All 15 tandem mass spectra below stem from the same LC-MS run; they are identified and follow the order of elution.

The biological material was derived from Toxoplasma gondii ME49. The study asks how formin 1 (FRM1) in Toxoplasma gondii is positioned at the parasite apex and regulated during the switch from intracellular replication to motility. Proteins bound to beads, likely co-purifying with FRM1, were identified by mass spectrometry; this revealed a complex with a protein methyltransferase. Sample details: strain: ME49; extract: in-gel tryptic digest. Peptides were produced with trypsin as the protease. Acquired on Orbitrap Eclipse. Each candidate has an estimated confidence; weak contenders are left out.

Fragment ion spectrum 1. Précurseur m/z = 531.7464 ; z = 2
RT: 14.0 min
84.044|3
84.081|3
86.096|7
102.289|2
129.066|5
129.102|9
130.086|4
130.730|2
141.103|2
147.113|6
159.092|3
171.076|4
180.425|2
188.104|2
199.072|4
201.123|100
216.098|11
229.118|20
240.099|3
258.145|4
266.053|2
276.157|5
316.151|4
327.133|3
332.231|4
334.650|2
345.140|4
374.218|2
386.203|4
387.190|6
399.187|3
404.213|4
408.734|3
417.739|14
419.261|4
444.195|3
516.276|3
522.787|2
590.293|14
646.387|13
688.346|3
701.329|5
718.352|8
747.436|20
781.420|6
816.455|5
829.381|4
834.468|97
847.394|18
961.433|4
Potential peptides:
#1 TNEQWQEK 99%
Monoisotopic mass: 1061.4778 Da
Precursor mass error: +0.4 ppm
Intensity explained: 28%
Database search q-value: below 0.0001
Source protein: Eukaryotic translation initiation factor 3 subunit C (TGME49_294620, S8GL66)
What each peak is: 84.044 immonium E-H2O | 84.081 immonium K-NH3 | 129.102 y1-H2O | 130.086 y1-NH3 | 147.113 y1 | 159.092 immonium W | 188.104 a2 | 199.072 b2-NH3 | 216.098 b2 | 258.145 y2-H2O | 276.157 y2 | 327.133 b3-H2O | 345.140 b3 | 386.203 y3-H2O | 387.190 y3-NH3 | 404.213 y3 | 590.293 y4 | 701.329 y5-NH3 | 718.352 y5 | 829.381 y6-H2O | 847.394 y6 | 961.433 y7

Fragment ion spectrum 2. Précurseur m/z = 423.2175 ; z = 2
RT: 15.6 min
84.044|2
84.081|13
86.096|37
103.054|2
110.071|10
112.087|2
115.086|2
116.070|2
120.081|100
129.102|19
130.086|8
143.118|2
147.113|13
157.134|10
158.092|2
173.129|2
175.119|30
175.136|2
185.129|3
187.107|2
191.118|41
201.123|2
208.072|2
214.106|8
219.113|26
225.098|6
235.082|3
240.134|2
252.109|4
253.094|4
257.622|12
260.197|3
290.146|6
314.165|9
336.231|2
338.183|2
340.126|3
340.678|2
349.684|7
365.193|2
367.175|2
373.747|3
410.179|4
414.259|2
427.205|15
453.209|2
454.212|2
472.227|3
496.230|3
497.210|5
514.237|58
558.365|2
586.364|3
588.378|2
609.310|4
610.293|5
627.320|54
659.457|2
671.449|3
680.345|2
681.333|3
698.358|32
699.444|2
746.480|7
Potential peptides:
#1 FALSHDR 99%
Monoisotopic mass: 844.4192 Da
Precursor mass error: +1.5 ppm
Intensity explained: 80%
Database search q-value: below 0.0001
Source protein: Eukaryotic translation initiation factor 3 subunit C (TGME49_294620, S8GL66)
What each peak is: 86.096 immonium L/I | 110.071 immonium H | 112.087 immonium R-NH3 | 120.081 immonium F | 157.134 internal AL-CO | 158.092 y1-NH3 | 173.129 internal LS-CO | 175.119 y1 | 185.129 internal AL | 191.118 a2 | 201.123 internal LS | 219.113 b2 | 225.098 internal SH | 253.094 internal HD | 257.622 y4++ | 290.146 y2 | 314.165 y5++ | 338.183 internal LSH | 340.126 internal SHD | 340.678 y6-H2O++ | 349.684 y6++ | 410.179 y3-NH3 | 427.205 y3 | 453.209 internal LSHD | 496.230 y4-H2O | 497.210 y4-NH3 | 514.237 y4 | 609.310 y5-H2O | 610.293 y5-NH3 | 627.320 y5 | 680.345 y6-H2O | 681.333 y6-NH3 | 698.358 y6

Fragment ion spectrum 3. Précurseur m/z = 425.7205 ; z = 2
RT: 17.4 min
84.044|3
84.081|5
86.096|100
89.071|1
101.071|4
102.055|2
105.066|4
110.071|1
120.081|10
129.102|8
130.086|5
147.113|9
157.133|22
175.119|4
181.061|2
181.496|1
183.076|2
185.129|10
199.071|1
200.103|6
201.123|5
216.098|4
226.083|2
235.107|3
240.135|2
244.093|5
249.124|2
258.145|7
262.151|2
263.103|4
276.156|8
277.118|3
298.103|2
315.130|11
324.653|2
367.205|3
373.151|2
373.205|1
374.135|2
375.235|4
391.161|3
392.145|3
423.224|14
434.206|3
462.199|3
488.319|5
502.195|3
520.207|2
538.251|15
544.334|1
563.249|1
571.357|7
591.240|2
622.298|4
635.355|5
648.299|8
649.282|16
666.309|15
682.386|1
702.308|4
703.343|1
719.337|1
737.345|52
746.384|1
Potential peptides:
#1 IAQDFEK 99%
Monoisotopic mass: 849.4232 Da
Precursor mass error: +3.8 ppm
Intensity explained: 83%
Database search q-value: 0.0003
Source protein: Splicing factor 3b, subunit 3, putative (TGME49_230960, A0A125YIG4)
What each peak is: 84.044 immonium E-H2O | 84.081 immonium K-NH3 | 86.096 immonium L/I | 101.071 immonium Q | 102.055 immonium E | 120.081 immonium F | 129.102 y1-H2O | 130.086 y1-NH3 | 147.113 y1 | 157.133 a2 | 185.129 b2 | 200.103 internal AQ | 216.098 internal QD-CO | 235.107 internal DF-CO | 244.093 internal QD | 249.124 internal FE-CO | 258.145 y2-H2O | 263.103 internal DF | 276.156 y2 | 277.118 internal FE | 315.130 internal AQD | 324.653 y5-H2O++ | 374.135 internal DFE-H2O | 391.161 internal QDF | 392.145 internal DFE | 423.224 y3 | 462.199 internal AQDF | 520.207 internal QDFE | 538.251 y4 | 648.299 y5-H2O | 649.282 y5-NH3 | 666.309 y5 | 719.337 y6-H2O | 737.345 y6

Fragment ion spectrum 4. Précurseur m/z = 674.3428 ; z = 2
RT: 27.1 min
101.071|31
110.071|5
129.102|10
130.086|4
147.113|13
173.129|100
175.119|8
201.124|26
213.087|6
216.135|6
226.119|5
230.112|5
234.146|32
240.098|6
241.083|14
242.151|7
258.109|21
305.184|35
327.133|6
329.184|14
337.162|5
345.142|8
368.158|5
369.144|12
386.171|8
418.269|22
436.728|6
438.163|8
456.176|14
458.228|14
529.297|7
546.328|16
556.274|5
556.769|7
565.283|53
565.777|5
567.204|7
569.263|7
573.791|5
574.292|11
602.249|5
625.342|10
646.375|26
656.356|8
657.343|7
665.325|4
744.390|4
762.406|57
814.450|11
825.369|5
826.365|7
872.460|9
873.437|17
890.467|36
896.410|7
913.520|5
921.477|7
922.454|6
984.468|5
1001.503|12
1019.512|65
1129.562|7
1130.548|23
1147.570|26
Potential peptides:
#1 SLQEQSEQLASK 99%
Monoisotopic mass: 1346.6678 Da
Precursor mass error: +2.4 ppm
Intensity explained: 77%
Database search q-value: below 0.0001
Source protein: 6,7-dihydropteridine reductase (TGME49_285750, S8F5I5)
What each peak is: 101.071 immonium Q | 129.102 y1-H2O | 130.086 y1-NH3 | 147.113 y1 | 173.129 a2 | 201.124 b2 | 216.135 y2-H2O | 234.146 y2 | 240.098 internal QE-H2O | 242.151 internal LQ | 258.109 internal QE | 305.184 y3 | 327.133 internal EQS-H2O | 329.184 b3 | 345.142 internal EQS | 368.158 internal QEQ-H2O | 386.171 internal QEQ | 418.269 y4 | 436.728 y8-H2O++ | 458.228 b4 | 529.297 y5-NH3 | 546.328 y5 | 565.283 y10-H2O++ | 565.777 y10-NH3++ | 569.263 b5-NH3 | 574.292 y10++ | 744.390 y7-H2O | 762.406 y7 | 872.460 y8-H2O | 873.437 y8-NH3 | 890.467 y8 | 1001.503 y9-H2O | 1019.512 y9 | 1129.562 y10-H2O | 1130.548 y10-NH3 | 1147.570 y10

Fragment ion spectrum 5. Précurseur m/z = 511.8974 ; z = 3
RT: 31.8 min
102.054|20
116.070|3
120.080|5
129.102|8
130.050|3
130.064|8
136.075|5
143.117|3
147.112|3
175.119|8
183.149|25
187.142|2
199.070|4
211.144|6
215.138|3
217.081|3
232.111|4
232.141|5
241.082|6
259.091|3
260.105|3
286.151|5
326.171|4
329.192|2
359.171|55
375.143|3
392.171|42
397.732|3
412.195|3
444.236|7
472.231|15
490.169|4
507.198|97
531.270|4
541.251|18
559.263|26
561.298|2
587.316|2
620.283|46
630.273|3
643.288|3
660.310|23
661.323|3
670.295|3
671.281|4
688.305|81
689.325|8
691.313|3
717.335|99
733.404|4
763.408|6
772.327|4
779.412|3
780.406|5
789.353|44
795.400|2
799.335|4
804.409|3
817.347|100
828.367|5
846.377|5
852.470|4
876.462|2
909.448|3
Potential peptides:
#1 REWSEEPIDC(cam)GR 99%
Monoisotopic mass: 1532.6678 Da
Precursor mass error: +1.7 ppm
Intensity explained: 87%
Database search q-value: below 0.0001
Source protein: Transmembrane protein (TGME49_258870, S8F787)
What each peak is: 102.054 immonium E | 175.119 y1 | 183.149 internal PI-CO | 199.070 internal SE-H2O | 211.144 internal PI | 217.081 internal SE | 232.141 y2 | 241.082 internal EE-H2O | 259.091 internal EE | 286.151 b2 | 326.171 internal PID | 359.171 y6++ | 375.143 y3-NH3 | 392.171 y3 | 444.236 a3 | 472.231 b3 | 490.169 y4-NH3 | 507.198 y4 | 531.270 a4 | 541.251 b4-H2O | 559.263 b4 | 620.283 y5 | 660.310 a5 | 670.295 b5-H2O | 671.281 b5-NH3 | 688.305 b5 | 717.335 y6 | 789.353 a6 | 799.335 b6-H2O | 817.347 b6 | 828.367 y7-H2O | 846.377 y7

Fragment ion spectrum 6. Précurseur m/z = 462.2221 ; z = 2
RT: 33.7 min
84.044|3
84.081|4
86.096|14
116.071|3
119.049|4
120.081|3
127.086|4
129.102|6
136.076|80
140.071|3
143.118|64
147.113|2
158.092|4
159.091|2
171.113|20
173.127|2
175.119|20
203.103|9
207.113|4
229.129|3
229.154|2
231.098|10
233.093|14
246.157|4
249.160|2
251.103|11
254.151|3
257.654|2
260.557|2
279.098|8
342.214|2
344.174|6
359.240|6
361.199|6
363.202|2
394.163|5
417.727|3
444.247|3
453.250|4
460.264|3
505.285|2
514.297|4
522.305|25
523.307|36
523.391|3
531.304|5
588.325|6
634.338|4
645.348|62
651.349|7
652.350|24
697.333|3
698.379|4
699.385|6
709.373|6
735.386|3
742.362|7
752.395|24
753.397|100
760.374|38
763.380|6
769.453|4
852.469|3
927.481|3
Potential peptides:
#1 YDGGAVWR 99%
Monoisotopic mass: 922.4297 Da
Precursor mass error: -0.1 ppm
Intensity explained: 35%
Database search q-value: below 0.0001
Source protein: Endoplasmic reticulum oxidoreductin, putative (TGME49_300380, S8G1J8)
What each peak is: 136.076 immonium Y | 158.092 y1-NH3 | 159.091 immonium W | 175.119 y1 | 251.103 a2 | 279.098 b2 | 344.174 y2-NH3 | 361.199 y2 | 460.264 y3 | 531.304 y4 | 588.325 y5 | 645.348 y6 | 742.362 y7-H2O | 760.374 y7
Probable second peptide in the scan: AVTEYLAR [z=2] - 171.113 b2 | 246.157 y2 | 359.240 y3 | 522.305 y4 | 651.349 y5 | 752.395 y6

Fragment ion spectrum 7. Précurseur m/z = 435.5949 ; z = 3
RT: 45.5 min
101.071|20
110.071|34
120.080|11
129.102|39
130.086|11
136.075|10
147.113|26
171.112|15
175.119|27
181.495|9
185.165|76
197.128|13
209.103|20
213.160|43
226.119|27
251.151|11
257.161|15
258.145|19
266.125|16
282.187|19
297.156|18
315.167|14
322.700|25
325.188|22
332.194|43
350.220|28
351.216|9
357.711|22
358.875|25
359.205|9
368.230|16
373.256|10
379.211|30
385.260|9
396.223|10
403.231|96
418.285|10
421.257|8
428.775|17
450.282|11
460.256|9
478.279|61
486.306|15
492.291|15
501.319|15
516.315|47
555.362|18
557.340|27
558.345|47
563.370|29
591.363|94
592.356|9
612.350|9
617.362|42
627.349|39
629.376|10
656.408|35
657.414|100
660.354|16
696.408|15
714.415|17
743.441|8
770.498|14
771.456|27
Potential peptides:
#1 VLHAGLPTLAGQK 99%
Monoisotopic mass: 1303.7612 Da
Precursor mass error: +1.3 ppm
Intensity explained: 58%
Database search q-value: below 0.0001
Source protein: Oxidoreductase, 2OG-Fe(II) oxygenase family protein (TGME49_290920, S8G8I7)
What each peak is: 101.071 immonium Q | 110.071 immonium H | 129.102 y1-H2O | 130.086 y1-NH3 | 147.113 y1 | 171.112 internal GL | 185.165 a2 | 209.103 internal HA | 213.160 b2 | 251.151 internal LH | 257.161 y2-H2O | 258.145 y2-NH3 | 266.125 internal HAG | 315.167 y3-NH3 | 332.194 y3 | 350.220 b3 | 357.711 y7++ | 379.211 internal LHAG | 403.231 y4 | 421.257 b4 | 450.282 a5 | 478.279 b5 | 516.315 y5 | 563.370 a6 | 591.363 b6 | 617.362 y6 | 696.408 y7-H2O | 714.415 y7 | 771.456 b8-H2O
Probable second peptide in the scan: VLVATPLR [z=2] - 175.119 y1 | 385.260 y3 | 486.306 y4 | 557.340 y5 | 656.408 y6

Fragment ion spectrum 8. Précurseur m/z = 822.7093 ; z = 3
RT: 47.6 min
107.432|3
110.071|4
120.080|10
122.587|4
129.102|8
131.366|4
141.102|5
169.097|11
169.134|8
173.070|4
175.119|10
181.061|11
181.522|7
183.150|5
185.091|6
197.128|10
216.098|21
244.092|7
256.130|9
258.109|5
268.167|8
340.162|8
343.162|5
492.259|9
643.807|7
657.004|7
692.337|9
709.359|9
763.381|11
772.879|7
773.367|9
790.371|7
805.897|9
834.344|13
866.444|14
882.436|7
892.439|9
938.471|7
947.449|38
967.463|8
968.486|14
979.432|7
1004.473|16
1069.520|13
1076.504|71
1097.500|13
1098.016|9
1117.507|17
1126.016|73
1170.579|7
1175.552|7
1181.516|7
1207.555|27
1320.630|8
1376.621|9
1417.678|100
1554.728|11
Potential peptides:
#1 SQGGENPQNHPIMPSEAAEYGPR 99%
Monoisotopic mass: 2465.1030 Da
Precursor mass error: +1.3 ppm
Intensity explained: 60%
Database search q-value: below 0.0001
Source protein: Uncharacterized protein (TGME49_235380, S8EZW4)
What each peak is: 110.071 immonium H | 175.119 y1 | 185.091 internal PS | 216.098 b2 | 244.092 internal EN | 340.162 internal NPQ | 492.259 y4 | 692.337 y6 | 763.381 y7 | 947.449 y17++ | 1004.473 y18++ | 1076.504 y10 | 1097.500 y20++ | 1117.507 y21-NH3++ | 1126.016 y21++ | 1207.555 y11 | 1320.630 y12 | 1417.678 y13 | 1554.728 y14

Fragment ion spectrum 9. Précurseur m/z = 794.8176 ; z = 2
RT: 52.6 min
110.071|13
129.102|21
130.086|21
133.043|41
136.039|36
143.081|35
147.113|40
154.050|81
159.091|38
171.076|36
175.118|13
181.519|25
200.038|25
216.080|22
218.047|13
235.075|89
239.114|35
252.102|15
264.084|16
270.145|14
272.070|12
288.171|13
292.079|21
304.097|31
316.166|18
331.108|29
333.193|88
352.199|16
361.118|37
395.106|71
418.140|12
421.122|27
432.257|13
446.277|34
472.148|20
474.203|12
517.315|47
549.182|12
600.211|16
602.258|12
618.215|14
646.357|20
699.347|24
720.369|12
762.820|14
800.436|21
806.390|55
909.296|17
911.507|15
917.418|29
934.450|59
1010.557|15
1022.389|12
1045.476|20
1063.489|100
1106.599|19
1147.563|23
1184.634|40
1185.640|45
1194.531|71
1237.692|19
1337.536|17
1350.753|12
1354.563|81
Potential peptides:
#1 SM(ox)C(cam)MEQC(cam)EALWK 99%
Monoisotopic mass: 1587.6190 Da
Precursor mass error: +1.0 ppm
Intensity explained: 61%
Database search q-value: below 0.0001
Source protein: Rhoptry neck protein 2 (RON2, B6KV60)
What each peak is: 129.102 y1-H2O | 130.086 y1-NH3 | 133.043 immonium C(cam) | 147.113 y1 | 159.091 immonium W | 171.076 b2-CH4SO | 235.075 b2 | 264.084 internal C(cam)M-CO | 292.079 internal C(cam)M | 316.166 y2-NH3 | 331.108 b3-CH4SO | 333.193 y2 | 361.118 internal C(cam)EA | 395.106 b3 | 418.140 internal EQC(cam) | 421.122 internal C(cam)ME | 446.277 y3 | 474.203 internal C(cam)EAL | 517.315 y4 | 549.182 internal C(cam)MEQ | 646.357 y5 | 762.820 p-CH4SO++ | 806.390 y6 | 917.418 y7-NH3 | 934.450 y7 | 1045.476 y8-H2O | 1063.489 y8 | 1194.531 y9 | 1337.536 y10-NH3 | 1354.563 y10

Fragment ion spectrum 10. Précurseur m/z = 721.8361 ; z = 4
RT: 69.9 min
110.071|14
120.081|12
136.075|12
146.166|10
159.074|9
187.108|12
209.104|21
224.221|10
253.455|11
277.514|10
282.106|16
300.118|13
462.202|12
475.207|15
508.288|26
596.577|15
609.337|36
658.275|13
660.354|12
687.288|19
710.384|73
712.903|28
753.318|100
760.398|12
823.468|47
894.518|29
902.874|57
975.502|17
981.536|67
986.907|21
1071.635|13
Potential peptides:
#1 HAHEPDVHM(ox)YTGNPSDVSALTTFVSR 90%
Monoisotopic mass: 2883.3246 Da
Precursor mass error: -3.2 ppm
Intensity explained: 77%
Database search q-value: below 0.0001
Source protein: protein disulfide-isomerase (TGME49_224060, A0A125YVC1)
What each peak is: 110.071 immonium H | 120.081 immonium F | 136.075 immonium Y | 159.074 b4+++ | 187.108 internal VS | 209.104 b2 | 300.118 internal PSD | 475.207 b4 | 508.288 y4 | 609.337 y5 | 687.288 b6 | 710.384 y6 | 753.318 b13++ | 823.468 y7 | 894.518 y8 | 902.874 b16++ | 981.536 y9 | 986.907 b18-H2O++

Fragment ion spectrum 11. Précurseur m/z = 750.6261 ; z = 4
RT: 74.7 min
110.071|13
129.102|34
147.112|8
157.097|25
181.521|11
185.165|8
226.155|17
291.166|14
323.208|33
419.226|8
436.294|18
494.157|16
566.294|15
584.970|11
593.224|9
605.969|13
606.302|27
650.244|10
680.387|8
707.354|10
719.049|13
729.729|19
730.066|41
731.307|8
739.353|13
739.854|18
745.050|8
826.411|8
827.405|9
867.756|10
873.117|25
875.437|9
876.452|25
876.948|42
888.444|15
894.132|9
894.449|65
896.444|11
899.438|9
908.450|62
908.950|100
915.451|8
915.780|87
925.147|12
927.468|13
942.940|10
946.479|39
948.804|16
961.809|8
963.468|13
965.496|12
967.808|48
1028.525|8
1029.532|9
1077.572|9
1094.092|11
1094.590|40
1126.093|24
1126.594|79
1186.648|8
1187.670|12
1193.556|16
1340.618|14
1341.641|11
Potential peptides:
#1 VGVGSM(ox)SDPPKIPGLAHFTEHM(ox)LFQGSK 99%
Monoisotopic mass: 2998.4681 Da
Precursor mass error: +2.4 ppm
Intensity explained: 47%
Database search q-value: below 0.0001
Source protein: Rhoptry metalloprotease toxolysin TLN1 (TLN1, S8G9G0)
What each peak is: 110.071 immonium H | 129.102 a2 | 147.112 y1 | 157.097 b2 | 291.166 y3 | 323.208 internal PPK | 419.226 y4 | 436.294 internal PPKI | 566.294 y5 | 605.969 y16+++ | 606.302 y16+++ 13C | 707.354 y12-CH4SO++ | 731.307 b8-H2O | 739.353 y12++ | 739.854 y12++ 13C | 826.411 y7 | 876.452 y16-CH4SO++ | 876.948 y16-CH4SO++ 13C | 896.444 y24+++ | 899.438 y16-H2O++ | 908.450 y16++ | 908.950 y16++ 13C | 915.451 y25+++ | 963.468 y8 | 1028.525 y9-CH4SO | 1029.532 y9-CH4SO 13C | 1077.572 y19++ | 1094.092 y20-CH4SO++ | 1126.093 y20++ | 1193.556 y10 | 1340.618 y11

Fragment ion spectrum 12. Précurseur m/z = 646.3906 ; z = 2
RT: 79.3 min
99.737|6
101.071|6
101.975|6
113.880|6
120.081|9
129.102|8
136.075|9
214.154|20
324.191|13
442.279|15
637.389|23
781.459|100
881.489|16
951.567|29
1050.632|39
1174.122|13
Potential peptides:
#1 QLVGLPLEPVAR 90%
Monoisotopic mass: 1290.7660 Da
Precursor mass error: +0.5 ppm
Intensity explained: 77%
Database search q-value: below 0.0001
Source protein: Uncharacterized protein (TGME49_226350, S8G5Z4)
What each peak is: 101.071 a1 | 214.154 a2 | 324.191 b3-NH3 | 442.279 y4 | 637.389 p-H2O++ | 781.459 y7 | 951.567 y9 | 1050.632 y10

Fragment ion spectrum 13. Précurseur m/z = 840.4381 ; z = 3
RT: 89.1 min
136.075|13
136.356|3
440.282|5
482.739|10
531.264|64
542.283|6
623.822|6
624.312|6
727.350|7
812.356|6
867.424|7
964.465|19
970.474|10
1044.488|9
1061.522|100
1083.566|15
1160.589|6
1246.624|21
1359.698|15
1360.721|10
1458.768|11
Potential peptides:
#1 AGVANVGTHYIYLVPPNC(cam)SLFAR 90%
Monoisotopic mass: 2518.2791 Da
Precursor mass error: +5.3 ppm
Intensity explained: 89%
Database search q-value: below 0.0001
Source protein: SPOC domain-containing protein (TGME49_224720, S8G5M4)
What each peak is: 136.075 immonium Y | 482.739 y8++ | 531.264 y9++ | 542.283 b11++ | 623.822 b12++ | 867.424 y7 | 964.465 y8 | 970.474 b10 | 1044.488 y9-NH3 | 1061.522 y9 | 1083.566 b11 | 1160.589 y10 | 1246.624 b12 | 1359.698 b13 | 1458.768 b14

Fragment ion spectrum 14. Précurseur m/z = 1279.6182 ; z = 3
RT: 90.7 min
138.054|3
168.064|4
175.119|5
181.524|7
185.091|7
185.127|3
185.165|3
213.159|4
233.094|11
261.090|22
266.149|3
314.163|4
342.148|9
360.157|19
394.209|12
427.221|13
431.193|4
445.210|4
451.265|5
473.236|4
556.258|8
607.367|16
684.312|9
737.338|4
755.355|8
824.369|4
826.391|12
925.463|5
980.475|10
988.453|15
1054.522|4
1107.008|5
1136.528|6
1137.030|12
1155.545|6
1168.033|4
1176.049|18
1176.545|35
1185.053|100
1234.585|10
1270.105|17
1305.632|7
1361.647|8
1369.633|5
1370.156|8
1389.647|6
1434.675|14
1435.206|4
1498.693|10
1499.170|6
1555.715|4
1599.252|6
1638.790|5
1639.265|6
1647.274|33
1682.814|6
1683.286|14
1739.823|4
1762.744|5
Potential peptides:
#1 EMVLAPSLEEQAAVPPAQPAYETVYGDEEDRIYR 90%
Monoisotopic mass: 3835.8251 Da
Precursor mass error: +2.0 ppm
Intensity explained: 70%
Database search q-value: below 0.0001
What each peak is: 175.119 y1 | 185.091 internal PS | 185.127 internal LA | 185.165 internal VL-CO | 213.159 internal VL | 233.094 a2 | 261.090 b2 | 266.149 internal PPA | 342.148 b3-H2O | 360.157 b3 | 394.209 internal PPAQ | 427.221 internal PSLE | 451.265 y3 | 473.236 b4 | 556.258 internal PSLEE | 607.367 y4 | 980.475 y7 | 988.453 y16++ | 1136.528 y19++ | 1137.030 y19++ 13C | 1176.049 y20-H2O++ | 1176.545 y20-NH3++ | 1185.053 y20++ | 1234.585 y21++ | 1270.105 y22++ | 1305.632 y23++ | 1498.693 y26++ | 1647.274 y29++ | 1682.814 y30++

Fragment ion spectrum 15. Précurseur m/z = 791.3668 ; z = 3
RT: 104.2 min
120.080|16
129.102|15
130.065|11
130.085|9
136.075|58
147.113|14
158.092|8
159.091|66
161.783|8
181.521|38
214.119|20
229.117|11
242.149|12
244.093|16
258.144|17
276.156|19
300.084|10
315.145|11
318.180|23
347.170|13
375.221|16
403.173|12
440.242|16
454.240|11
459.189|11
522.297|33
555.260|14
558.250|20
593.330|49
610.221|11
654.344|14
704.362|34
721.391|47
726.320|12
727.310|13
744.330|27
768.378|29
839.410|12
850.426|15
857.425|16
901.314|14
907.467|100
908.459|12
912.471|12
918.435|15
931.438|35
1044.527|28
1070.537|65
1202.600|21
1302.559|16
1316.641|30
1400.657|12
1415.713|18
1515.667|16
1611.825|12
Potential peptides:
#1 VNTNEWLDSDQYWQAFVEK 99%
Monoisotopic mass: 2371.0757 Da
Precursor mass error: +1.2 ppm
Intensity explained: 67%
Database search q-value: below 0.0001
Source protein: Uncharacterized protein (TGME49_268830, S8F0X4)
What each peak is: 120.080 immonium F | 129.102 y1-H2O | 130.085 y1-NH3 | 136.075 immonium Y | 147.113 y1 | 159.091 immonium W | 214.119 b2 | 229.117 internal LD | 244.093 internal NE | 258.144 y2-H2O | 276.156 y2 | 315.145 internal WQ | 318.180 internal AFV | 347.170 internal QAF | 375.221 y3 | 454.240 y7++ | 522.297 y4 | 558.250 b5 | 593.330 y5 | 704.362 y6-NH3 | 721.391 y6 | 726.320 b6-H2O | 727.310 b6-NH3 | 744.330 b6 | 839.410 b7-H2O | 857.425 b7 | 907.467 y7 | 1070.537 y8 | 1302.559 b11 | 1400.657 y11 | 1515.667 y12